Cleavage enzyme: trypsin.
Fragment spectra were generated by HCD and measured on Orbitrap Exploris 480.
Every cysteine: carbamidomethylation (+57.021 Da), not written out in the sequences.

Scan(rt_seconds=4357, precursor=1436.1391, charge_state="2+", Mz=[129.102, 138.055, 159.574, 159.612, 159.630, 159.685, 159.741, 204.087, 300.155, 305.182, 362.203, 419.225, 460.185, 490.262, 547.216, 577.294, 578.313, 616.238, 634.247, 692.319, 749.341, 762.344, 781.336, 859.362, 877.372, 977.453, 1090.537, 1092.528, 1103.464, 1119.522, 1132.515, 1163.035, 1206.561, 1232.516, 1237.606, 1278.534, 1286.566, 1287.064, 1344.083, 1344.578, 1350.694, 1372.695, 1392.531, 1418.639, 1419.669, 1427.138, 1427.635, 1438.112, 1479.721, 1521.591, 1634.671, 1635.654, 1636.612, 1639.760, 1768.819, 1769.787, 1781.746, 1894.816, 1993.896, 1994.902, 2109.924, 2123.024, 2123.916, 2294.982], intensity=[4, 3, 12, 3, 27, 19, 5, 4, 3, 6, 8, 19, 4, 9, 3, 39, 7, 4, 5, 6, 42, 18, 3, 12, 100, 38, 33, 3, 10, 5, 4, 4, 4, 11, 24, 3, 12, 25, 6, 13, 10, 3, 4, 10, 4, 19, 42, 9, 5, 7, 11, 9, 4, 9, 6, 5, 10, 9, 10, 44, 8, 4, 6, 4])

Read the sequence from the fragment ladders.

The uncharged mass of the precursor at m/z 1436.1391 (2+) is 2870.264 Da.

y series, read from the C-terminus, beginning at water plus a proton (19.018):
y 305.182: +286.164 = a gap, not read here
y 362.203: +57.021 = G
y 419.225: +57.022 = G
y 490.262: +71.037 = A
y 577.294: +87.032 = S
y 692.319: +115.025 = D
y 749.341: +57.022 = G
y 977.453: +228.112 = tentatively D + L/I, or E + V, or M + P, order unknown
y 1090.537: +113.084 = L/I
y 1237.606: +147.069 = F
y 1350.694: +113.088 = L/I
y 1479.721: +129.027 = E
y 1639.760: +160.039 = C(+57.02)
y 1768.819: +129.059 = E
y 1994.902: +226.083 = tentatively E + P, order unknown
y 2109.924: +115.022 = D
MH+ - last y ion: 761.35 = a gap, not read here

From the N-terminus, the b series, with one proton (1.007) as its origin:
b 300.155: +299.148 = tentatively L/I + W, order unknown
b 460.185: +160.030 = C(+57.02)
b 547.216: +87.031 = S
b 634.247: +87.031 = S
b 762.344: +128.097 = K
b 877.372: +115.028 = D
b 1103.464: +226.092 = tentatively E + P, order unknown
b 1232.516: +129.052 = E
b 1392.531: +160.015 = C(+57.02)
b 1521.591: +129.060 = E
b 1634.671: +113.080 = L/I
b 1781.746: +147.075 = F
b 1894.816: +113.070 = L/I
b 1993.896: +99.080 = V
b 2294.982: +301.086 = a gap, not read here

Between the cleavages of b 1993.896 and y 749.341, by the precursor mass: 129.04 = E

Putting the steps together: <299.148>CSSKD<226.092>ECELFLVEGDSAGG<286.164>. This is not a full sequence. Leu and Ile weigh the same, so both are written L.

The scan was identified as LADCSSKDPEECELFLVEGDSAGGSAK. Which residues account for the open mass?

- LAD: calculated 299.148, observed 299.148
- PE: calculated 226.095, observed 226.092
- SAK: calculated 286.164, observed 286.164
Its calculated mass is 2870.259 Da, and the precursor gives 2870.264.

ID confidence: high
Peak annotations: {"129.10": "y1-H2O", "300.16": "b3", "305.18": "y3", "362.20": "y4", "419.23": "y5", "460.19": "b4", "490.26": "y6", "547.22": "b5", "577.29": "y7", "616.24": "b6-H2O", "634.25": "b6", "692.32": "y8", "749.34": "y9", "762.34": "b7", "859.36": "b8-H2O", "877.37": "b8", "977.45": "y11", "1090.54": "y12", "1103.46": "b10", "1119.52": "y21++", "1163.04": "y22++", "1206.56": "y23++", "1232.52": "b11", "1237.61": "y13", "1286.57": "y24++", "1287.06": "y24++ isotope", "1344.08": "y25++", "1344.58": "y25++ isotope", "1350.69": "y14", "1392.53": "b12", "1427.14": "precursor-H2O++", "1427.64": "precursor-NH3++", "1479.72": "y15", "1521.59": "b13", "1634.67": "b14", "1639.76": "y16", "1768.82": "y17", "1781.75": "b15", "1894.82": "b16", "1993.90": "b17", "1994.90": "y19", "2109.92": "y20", "2294.98": "b20"}